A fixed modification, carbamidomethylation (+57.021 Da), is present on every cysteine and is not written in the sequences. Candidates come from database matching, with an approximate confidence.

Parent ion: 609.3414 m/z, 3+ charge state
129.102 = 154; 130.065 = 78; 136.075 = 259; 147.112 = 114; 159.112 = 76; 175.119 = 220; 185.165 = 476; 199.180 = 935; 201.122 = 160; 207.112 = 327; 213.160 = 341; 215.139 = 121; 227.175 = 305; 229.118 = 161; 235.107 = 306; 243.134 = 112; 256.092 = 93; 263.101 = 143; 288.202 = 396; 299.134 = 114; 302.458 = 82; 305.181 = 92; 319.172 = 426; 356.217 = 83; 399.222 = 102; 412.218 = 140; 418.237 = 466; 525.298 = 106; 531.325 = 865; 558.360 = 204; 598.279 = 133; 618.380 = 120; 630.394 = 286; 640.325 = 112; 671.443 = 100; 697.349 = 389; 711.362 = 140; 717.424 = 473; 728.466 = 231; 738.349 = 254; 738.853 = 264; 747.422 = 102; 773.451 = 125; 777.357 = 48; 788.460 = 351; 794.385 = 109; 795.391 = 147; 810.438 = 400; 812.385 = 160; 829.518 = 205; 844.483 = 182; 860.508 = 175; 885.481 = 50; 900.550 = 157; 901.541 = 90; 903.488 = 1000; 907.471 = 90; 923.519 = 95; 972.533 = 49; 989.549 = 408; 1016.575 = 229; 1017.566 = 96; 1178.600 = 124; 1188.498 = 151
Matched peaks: 175.119 (y1 +R); 319.172 (y3 +GS); 418.237 (y4 +V); 531.325 (y5 +I); 630.394 (y6 +V); 717.424 (y7 +S); 788.460 (y8 +A); 903.488 (y9 +D); 1016.575 (y10 +I); 213.160 (b2 +IV); 399.222 (b4 +AD); 697.349 (b7 +PSN); 810.438 (b8 +L); 923.519 (b9 +I); 885.481 (y9-H2O); 1178.600 (b12-H2O); 185.165 (a2); 201.122 (internal ID-CO); 229.118 (internal ID); 299.134 (internal PSN); 412.218 (internal PSNL); 640.325 (internal PSNLID)
Candidate peptides:
1. IVADPSNLIDASVIVGSR | almost certain
Chemical formula: C79H136N22O27
Error: +4.3 ppm
Matched intensity: 48%
Protein: Dolichyl-diphosphooligosaccharide--protein glycosyltransferase 48 kDa subunit (100115033, A0A7M7G9I4)
Taxon: Nasonia vitripennis
Residues the ladder does not order: I1-V2, A3-D4, P5-N7, G16-S17
Further peaks fit a co-eluting peptide: ILELESILSAK, 2+, precursor 608.36. Ions: 147.112 (y1); 227.175 (b2); 305.181 (y3); 356.217 (b3); 618.380 (y6); 747.422 (y7); 860.508 (y8); 989.549 (y9)

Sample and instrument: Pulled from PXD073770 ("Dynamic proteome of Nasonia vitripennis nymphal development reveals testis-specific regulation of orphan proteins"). The biological source of the sample is Nasonia vitripennis. For digestion, trypsin was used. These spectra were measured on Q Exactive HF.